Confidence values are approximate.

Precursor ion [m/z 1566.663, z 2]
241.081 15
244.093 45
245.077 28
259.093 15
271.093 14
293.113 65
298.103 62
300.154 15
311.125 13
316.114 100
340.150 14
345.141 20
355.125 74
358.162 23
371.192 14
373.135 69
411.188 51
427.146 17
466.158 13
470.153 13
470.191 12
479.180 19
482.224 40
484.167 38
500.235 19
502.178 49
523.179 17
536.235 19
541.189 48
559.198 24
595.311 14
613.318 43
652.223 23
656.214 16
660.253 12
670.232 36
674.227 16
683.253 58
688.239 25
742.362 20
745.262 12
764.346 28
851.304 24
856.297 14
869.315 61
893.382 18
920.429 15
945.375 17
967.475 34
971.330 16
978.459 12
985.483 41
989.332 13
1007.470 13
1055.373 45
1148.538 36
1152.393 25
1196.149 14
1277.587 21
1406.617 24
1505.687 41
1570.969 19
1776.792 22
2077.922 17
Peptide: EDLAALEKDYEEVGVDSVDGEGEGEGEEY (confident, 99%)
Molecular formula: C131H194N30O59; Matched intensity: 64%; From protein: Tubulin alpha chain (sat1, Q26595); Protein's organism: Schistosoma mansoni; Stretches of unproven order: E1-D2, K8-D9, G14-D16, S17-D19, G20-E21, G22-E23, G24-E27, E28-Y29
Peak annotations: 311.125 = y2, 683.253 = y6, 869.315 = y8, 1055.373 = y10, 245.077 = b2, 358.162 = b3, 500.235 = b5, 613.318 = b6, 742.362 = b7, 985.483 = b9, 1148.538 = b10, 1277.587 = b11, 1406.617 = b12, 1505.687 = b13, 1776.792 = b16, 2077.922 = b19, 293.113 = y2-H2O, 479.180 = y4-H2O, 851.304 = y8-H2O, 1152.393 = y11-H2O, 340.150 = b3-H2O, 411.188 = b4-H2O, 482.224 = b5-H2O, 595.311 = b6-H2O, 967.475 = b9-H2O, 241.081 = int EE-H2O, 244.093 = int GEG, 259.093 = int EE, 298.103 = int EGE-H2O, 300.154 = int DLA, 316.114 = int EGE, 371.192 = int DLAA, 373.135 = int GEGE, 536.235 = int EKDY

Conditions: Derived from Schistosoma mansoni. Sample details: material: esophageal fragment; time: adult, 45 days after mouse infection. The digest was prepared with trypsin.